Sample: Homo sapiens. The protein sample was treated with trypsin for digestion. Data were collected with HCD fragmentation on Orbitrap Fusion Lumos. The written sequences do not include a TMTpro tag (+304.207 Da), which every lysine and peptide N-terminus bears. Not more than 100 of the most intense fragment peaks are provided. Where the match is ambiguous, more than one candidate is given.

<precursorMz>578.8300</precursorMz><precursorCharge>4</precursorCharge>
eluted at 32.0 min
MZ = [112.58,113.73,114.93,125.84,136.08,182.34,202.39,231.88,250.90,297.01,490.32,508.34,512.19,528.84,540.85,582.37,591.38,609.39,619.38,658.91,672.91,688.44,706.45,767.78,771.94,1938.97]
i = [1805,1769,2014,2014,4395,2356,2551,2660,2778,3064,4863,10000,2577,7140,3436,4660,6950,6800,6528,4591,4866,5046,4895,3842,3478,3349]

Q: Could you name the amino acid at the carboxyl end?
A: Lysine [K].

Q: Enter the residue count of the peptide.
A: A total of 12 residues.

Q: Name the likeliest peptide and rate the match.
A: LEKTTYM[+15.9949]DPTGK [near certain, 99%]

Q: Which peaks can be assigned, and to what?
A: Imm-Y (136.08), y2 (508.34), b4(2+) (540.85), b5-H2O(2+) (582.37), b5(2+) (591.38), y3 (609.39), b6(2+) (672.91), y4-H2O (688.44), y4 (706.45)

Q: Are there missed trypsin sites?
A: The peptide has 1, after K3.

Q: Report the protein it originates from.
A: ADP-sugar pyrophosphatase (NUDT5, Q9UKK9), residues 31 to 42.